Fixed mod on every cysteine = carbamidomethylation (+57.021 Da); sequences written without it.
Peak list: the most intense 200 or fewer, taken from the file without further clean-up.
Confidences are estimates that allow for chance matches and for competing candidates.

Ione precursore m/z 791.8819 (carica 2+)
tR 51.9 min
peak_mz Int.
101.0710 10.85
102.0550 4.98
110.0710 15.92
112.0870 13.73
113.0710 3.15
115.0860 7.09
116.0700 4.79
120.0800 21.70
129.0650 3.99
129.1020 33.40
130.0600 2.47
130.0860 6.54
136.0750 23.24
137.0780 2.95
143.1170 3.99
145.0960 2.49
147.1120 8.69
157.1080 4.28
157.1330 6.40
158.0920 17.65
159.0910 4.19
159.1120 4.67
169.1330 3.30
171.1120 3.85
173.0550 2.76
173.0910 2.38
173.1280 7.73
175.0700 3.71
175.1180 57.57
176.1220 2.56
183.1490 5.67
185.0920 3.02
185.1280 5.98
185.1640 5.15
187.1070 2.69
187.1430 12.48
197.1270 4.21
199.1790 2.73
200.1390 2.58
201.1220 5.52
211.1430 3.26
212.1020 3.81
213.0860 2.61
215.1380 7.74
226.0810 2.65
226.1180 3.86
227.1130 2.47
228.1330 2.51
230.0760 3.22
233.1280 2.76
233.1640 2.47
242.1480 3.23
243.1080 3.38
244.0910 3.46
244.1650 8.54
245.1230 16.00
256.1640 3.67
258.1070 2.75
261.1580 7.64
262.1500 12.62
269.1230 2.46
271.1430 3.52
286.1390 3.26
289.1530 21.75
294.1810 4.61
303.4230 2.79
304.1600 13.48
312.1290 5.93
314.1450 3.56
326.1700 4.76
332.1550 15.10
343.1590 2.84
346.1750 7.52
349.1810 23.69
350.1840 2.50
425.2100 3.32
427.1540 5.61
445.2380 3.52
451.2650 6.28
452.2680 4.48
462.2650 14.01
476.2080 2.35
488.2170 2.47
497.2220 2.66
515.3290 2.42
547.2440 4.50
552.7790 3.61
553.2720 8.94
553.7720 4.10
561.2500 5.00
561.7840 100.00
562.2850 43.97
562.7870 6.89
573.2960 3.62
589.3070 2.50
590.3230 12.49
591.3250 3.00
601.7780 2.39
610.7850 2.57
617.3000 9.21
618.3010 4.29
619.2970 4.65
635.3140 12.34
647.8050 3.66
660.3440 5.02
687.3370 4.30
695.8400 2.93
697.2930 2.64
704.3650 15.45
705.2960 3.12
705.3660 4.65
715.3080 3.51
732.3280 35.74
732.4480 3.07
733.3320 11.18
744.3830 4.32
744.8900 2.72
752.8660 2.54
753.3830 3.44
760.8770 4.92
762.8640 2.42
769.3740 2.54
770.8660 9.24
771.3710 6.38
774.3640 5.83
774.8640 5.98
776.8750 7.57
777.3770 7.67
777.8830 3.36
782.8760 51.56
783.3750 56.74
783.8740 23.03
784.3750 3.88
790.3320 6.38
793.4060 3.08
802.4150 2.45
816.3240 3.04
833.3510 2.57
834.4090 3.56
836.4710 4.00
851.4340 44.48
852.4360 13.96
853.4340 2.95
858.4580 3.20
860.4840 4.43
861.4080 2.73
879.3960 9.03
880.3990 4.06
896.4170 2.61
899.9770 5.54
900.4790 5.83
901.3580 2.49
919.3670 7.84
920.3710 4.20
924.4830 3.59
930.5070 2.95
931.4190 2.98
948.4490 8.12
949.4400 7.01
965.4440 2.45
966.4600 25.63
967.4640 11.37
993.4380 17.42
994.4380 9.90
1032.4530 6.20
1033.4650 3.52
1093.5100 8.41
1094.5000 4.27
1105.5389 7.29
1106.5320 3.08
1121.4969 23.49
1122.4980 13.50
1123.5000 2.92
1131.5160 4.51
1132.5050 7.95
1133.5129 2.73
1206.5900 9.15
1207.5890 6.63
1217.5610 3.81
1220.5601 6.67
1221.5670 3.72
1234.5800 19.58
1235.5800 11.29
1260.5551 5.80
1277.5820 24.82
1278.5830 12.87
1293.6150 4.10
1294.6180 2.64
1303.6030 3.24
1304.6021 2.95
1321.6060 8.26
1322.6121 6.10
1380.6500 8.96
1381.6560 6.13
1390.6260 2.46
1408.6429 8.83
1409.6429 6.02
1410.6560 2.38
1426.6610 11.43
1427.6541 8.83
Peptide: [Formyl]-FLGDRDFNQLSSR
Confidence: probable, 85%
Competing matches: other [unlikely, 15%]
PTMs: formylation on the N-terminus
Precursor error: -2.7 ppm
Share of listed intensity explained: 67%
Bonds covered: 11 of 12
Residues whose order the peaks leave open: F1-L2
Peak identities: y1 = 175.12, y2 = 262.15, y3 = 349.18, y4 = 462.27, y5 = 590.32, y6 = 704.37, y7 = 851.43, y8 = 966.46, y9 2+ = 561.78, y10 2+ = 619.30, y11 2+ = 647.81, b2 = 289.15, b3 = 346.18, b5 = 617.30, b6 = 732.33, b7 = 879.40, b8 = 993.44, b8 2+ = 497.22, b9 = 1121.50, b9 2+ = 561.25, b10 = 1234.58, b11 = 1321.61, b12 = 1408.64, y1-H2O = 157.11, y1-NH3 = 158.09, y2-NH3 = 245.12, y3-NH3 = 332.16, y4-NH3 = 445.24, y5-NH3 = 573.30, y6-NH3 = 687.34, y7-NH3 = 834.41, y8-H2O = 948.45, y8-NH3 = 949.44, y9-NH3 = 1105.54, y9-H2O 2+ = 552.78, y9-NH3 2+ = 553.27, y10-NH3 = 1220.56, y10-NH3 2+ = 610.79, y11-NH3 = 1277.58, y12-NH3 2+ = 695.84, b2-H2O = 271.14, b6-NH3 = 715.31, b8-H2O 2+ = 488.22, b10-NH3 = 1217.56, b11-H2O = 1303.60, b12-H2O = 1390.63, a2 = 261.16, a5 = 589.31, a8 = 965.44, a10 = 1206.59, a11 = 1293.62, a12 = 1380.65, p-H2O 2+ = 782.88, p-NH3 2+ = 783.38, int LG-CO = 143.12, int LG = 171.11, int GD = 173.06, int LS-CO = 173.13, int SS = 175.07, int LS = 201.12, int QL = 242.15, int NQ = 243.11, int LGD = 286.14, imm Q = 101.07, imm R-NH3 = 112.09, imm F = 120.08, y1 isotope = 176.12, y3 isotope = 350.18, y9-NH3 2+ isotope = 553.77, y9 2+ isotope = 562.29, y9 2+ 2nd isotope = 562.79, y5 isotope = 591.33, b5 isotope = 618.30, y6 isotope = 705.37, b6 isotope = 733.33, p-NH3 2+ isotope = 783.87, p-NH3 2+ 2nd isotope = 784.38, y7 isotope = 852.44, y7 2nd isotope = 853.43, b7 isotope = 880.40, y8 isotope = 967.46, b8 isotope = 994.44, b9 isotope = 1122.50, b9 2nd isotope = 1123.50, a10 isotope = 1207.59, y10-NH3 isotope = 1221.57, b10 isotope = 1235.58, y11-NH3 isotope = 1278.58, a11 isotope = 1294.62, b11-H2O isotope = 1304.60, b11 isotope = 1322.61, a12 isotope = 1381.66, b12 isotope = 1409.64, b12 2nd isotope = 1410.66

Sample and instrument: Protease used: trypsin. Instrument of acquisition: Q Exactive HF-X.